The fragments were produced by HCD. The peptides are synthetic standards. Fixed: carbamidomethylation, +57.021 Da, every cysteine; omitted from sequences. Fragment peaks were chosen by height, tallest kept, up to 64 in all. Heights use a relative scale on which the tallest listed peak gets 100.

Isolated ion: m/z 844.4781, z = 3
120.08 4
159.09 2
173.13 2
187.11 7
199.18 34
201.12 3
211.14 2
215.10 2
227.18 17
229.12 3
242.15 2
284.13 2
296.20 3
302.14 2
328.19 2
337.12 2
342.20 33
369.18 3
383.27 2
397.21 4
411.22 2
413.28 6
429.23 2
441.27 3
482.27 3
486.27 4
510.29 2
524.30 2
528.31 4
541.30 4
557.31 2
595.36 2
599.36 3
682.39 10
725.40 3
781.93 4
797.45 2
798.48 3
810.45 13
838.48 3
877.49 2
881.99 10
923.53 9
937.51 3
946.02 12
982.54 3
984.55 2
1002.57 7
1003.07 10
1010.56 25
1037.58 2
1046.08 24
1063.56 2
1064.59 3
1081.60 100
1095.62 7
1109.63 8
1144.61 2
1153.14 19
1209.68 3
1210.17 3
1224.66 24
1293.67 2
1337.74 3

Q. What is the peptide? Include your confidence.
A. LLDVSLQSILRPDPPQGLRVESV, almost certain

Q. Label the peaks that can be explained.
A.
984.55,y9
1081.60,y10 +P
541.30,y10 2+
1293.67,y12 +PD
725.40,y13 2+ +R
781.93,y14 2+ +L
838.48,y15 2+ +I
881.99,y16 2+ +S
946.02,y17 2+ +Q
1002.57,y18 2+ +L
1046.08,y19 2+ +S
1095.62,y20 2+ +V
1153.14,y21 2+ +D
1209.68,y22 2+ +L
227.18,b2 +LL
342.20,b3 +D
441.27,b4 +V
528.31,b5 +S
187.11,y2-H2O
1064.59,y10-NH3
937.51,y17-NH3 2+
1037.58,y19-NH3 2+
1144.61,y21-NH3 2+
510.29,b5-H2O
199.18,a2
413.28,a4
173.13,int(SL-CO)
201.12,int(SL)
215.10,int(DV)
229.12,int(LD)
242.15,int(LQ)
284.13,int(DVS-H2O)
302.14,int(DVS)
328.19,int(LDV)
383.27,int(ILR)
482.27,int(LRPD)
1003.07,y18 2+ 13C

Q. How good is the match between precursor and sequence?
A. The deviation from the calculated m/z of 844.4779 is +0.2 ppm.

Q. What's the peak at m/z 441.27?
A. The peak at m/z 441.27 is assigned to b4, which represents the first 4 residues (LLDV), charge 1+.

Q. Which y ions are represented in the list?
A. y9, y10, y12, y13, y14, y15, y16, y17, y18, y19, y20, y21 and y22.